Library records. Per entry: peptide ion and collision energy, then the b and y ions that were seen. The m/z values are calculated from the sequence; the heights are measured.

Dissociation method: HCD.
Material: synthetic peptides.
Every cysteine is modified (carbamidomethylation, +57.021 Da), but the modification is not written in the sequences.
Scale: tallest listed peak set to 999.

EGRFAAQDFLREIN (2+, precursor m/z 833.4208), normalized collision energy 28
133.061	126	y1
246.145	73	y2
343.172	165	b3
531.289	68	y4
561.278	52	b5
632.315	93	b6
646.331	206	b11 2+
710.852	459	b12 2+
760.374	229	b7
767.394	886	b13 2+
768.900	999	y13 2+
791.441	987	y6
875.401	921	b8
906.468	102	y7
1105.564	78	y9
1135.553	86	b10
1176.601	96	y10
1323.669	122	y11

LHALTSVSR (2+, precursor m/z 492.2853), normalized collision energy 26
175.119	14	y1
251.150	613	b2
262.151	8	y2
322.187	211	b3
361.219	9	y3
435.271	44	b4
435.743	653	y8 2+
448.251	47	y4
536.319	13	b5
549.299	144	y5
623.351	3	b6
662.383	262	y6
722.420	3	b7
733.420	999	y7
809.452	3	b8
870.479	15	y8

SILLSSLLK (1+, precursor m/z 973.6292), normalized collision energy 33
147.113	97	y1
201.123	510	b2
260.197	172	y2
314.207	999	b3
373.281	149	y3
427.292	426	b4
460.313	300	y4
514.324	180	b5
547.345	439	y5
601.356	140	b6
660.429	247	y6
714.440	62	b7
773.513	170	y7
827.524	19	b8

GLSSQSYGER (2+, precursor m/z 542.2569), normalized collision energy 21
171.113	408	b2
175.119	65	y1
258.145	272	b3
304.162	35	y2
345.177	48	b4
361.183	236	y3
370.172	109	y6 2+
413.688	65	y7 2+
457.204	760	y8 2+
473.235	127	b5
513.746	50	y9 2+
524.246	575	y4
560.267	57	b6
611.278	683	y5
723.331	56	b7
739.337	338	y6
826.369	466	y7
909.395	14	b9
913.401	999	y8

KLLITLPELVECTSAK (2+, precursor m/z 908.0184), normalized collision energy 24
147.113	43	y1
218.150	19	y2
242.186	72	b2
355.270	111	b3
406.230	23	y4
468.354	214	b4
566.260	50	y5
567.279	21	y10 2+
569.402	128	b5
682.486	631	b6
695.303	51	y6
705.407	20	b12 2+
787.429	21	y14 2+
794.371	37	y7
1021.666	23	b9
1036.498	27	y9
1120.734	39	b10
1133.551	999	y10
1246.635	158	y11
1249.777	21	b11
1347.682	370	y12
1460.766	132	y13
1573.851	76	y14
1686.935	40	y15

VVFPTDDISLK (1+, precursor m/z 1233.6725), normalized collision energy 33
147.113	40	y1
199.144	124	b2
346.213	62	b3
347.229	240	y3
460.313	265	y4
575.340	296	y5
690.367	135	y6
774.367	97	b7
887.451	128	b8
888.467	999	y8
974.483	50	b9
1035.536	524	y9

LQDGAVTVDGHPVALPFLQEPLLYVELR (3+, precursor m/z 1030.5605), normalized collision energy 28
175.119	158	y1
242.150	396	b2
288.203	73	y2
357.177	163	b3
417.246	45	y3
485.235	98	b5
501.803	196	y8 2+
516.314	78	y4
584.304	131	b6
630.353	34	y10 2+
679.377	168	y5
737.388	82	b15 2+
785.915	249	b16 2+
792.461	111	y6
808.956	390	y13 2+
859.449	133	b17 2+
865.498	44	y14 2+
980.020	60	b19 2+
1002.598	999	y8
1044.542	107	b20 2+
1093.527	96	b11
1131.641	339	y9
1153.631	60	y20 2+
1253.689	275	y22 2+
1259.699	378	y10
1289.648	56	b13
1303.223	197	y23 2+
1367.252	90	y25 2+
1372.783	131	y11
1424.766	327	y26 2+
1473.770	302	b15
1616.905	190	y13

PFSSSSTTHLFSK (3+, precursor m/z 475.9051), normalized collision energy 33
147.113	973	y1
234.145	999	y2
245.128	756	b2
316.182	416	y5 2+
332.160	244	b3
366.706	110	y6 2+
381.213	819	y3
417.229	184	y7 2+
419.193	71	b4
460.745	239	y8 2+
466.709	329	b9 2+
494.297	707	y4
504.261	574	y9 2+
523.251	101	b10 2+
547.777	505	y10 2+
591.293	910	y11 2+
631.356	609	y5
664.828	400	y12 2+
732.404	581	y6
833.452	406	y7
920.484	568	y8
1007.516	369	y9
1094.548	421	y10
1181.580	245	y11

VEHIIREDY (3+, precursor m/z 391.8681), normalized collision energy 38
182.081	363	y1
229.118	34	b2
240.134	50	b4 2+
297.108	54	y2
348.172	88	y5 2+
366.177	244	b3
473.243	194	y7 2+
582.252	289	y4
695.336	795	y5
808.420	999	y6
945.479	40	y7

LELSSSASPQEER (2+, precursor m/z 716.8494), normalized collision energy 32
175.119	71	y1
243.134	999	b2
304.162	92	y2
356.218	126	b3
373.177	11	y6 2+
433.204	37	y3
443.250	51	b4
452.212	9	y8 2+
495.728	8	y9 2+
539.244	28	y10 2+
561.263	21	y4
595.786	14	y11 2+
658.315	457	y5
688.351	8	b7
745.348	483	y6
775.383	7	b8
816.385	332	y7
903.417	406	y8
990.449	508	y9
1077.481	712	y10
1190.565	361	y11
1319.607	27	y12